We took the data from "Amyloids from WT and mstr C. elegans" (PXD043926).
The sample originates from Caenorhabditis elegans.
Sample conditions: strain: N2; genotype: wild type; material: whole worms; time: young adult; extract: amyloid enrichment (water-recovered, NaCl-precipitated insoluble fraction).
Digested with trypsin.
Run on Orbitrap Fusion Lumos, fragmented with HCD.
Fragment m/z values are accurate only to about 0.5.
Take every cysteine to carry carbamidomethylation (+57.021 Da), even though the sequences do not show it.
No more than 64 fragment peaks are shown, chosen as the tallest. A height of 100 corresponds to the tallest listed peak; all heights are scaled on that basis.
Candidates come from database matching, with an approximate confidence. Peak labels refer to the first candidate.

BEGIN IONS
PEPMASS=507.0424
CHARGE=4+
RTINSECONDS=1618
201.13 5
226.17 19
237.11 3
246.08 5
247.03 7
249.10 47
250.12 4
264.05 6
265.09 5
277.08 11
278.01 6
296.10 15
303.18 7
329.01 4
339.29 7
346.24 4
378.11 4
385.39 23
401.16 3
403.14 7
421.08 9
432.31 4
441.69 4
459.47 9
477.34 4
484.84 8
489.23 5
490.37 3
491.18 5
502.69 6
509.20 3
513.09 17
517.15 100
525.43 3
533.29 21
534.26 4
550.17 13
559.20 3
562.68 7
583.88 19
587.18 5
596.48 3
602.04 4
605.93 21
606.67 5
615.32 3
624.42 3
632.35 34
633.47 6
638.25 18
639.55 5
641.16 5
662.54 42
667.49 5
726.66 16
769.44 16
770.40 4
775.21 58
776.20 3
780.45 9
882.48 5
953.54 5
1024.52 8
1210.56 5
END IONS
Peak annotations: 246.08 is y2 +AR; 303.18 is y3 +G; 432.31 is y4 +E; 533.29 is y5 +T; 632.35 is y6 +V; 769.44 is y7 +H; 385.39 is y7²⁺; 882.48 is y8 +L; 953.54 is y9 +A; 1024.52 is y10 +A; 513.09 is y10²⁺; 605.93 is y12²⁺ +SV; 662.54 is y13²⁺ +I; 726.66 is y14²⁺ +K; 775.21 is y15²⁺ +P; 517.15 is y15³⁺; 550.17 is y16³⁺ +V; 583.88 is y17³⁺ +T; 638.25 is y18³⁺ +Y; 277.08 is b2 +LY; 615.32 is y6-NH3; 249.10 is a2; 534.26 is y5+i; 633.47 is y6+i; 770.40 is y7+i
Sequence: LYTVPKISVAALHVTEGAR
P(correct): 0.99
Mods: none | Theoretical neutral mass: 2024.1419 Da | Explained intensity: 70% | From protein: Large ribosomal subunit protein eL18 (rpl-18, O45946) | Residues: 92-110 | Residues whose order the peaks leave open: S8-V9, A18-R19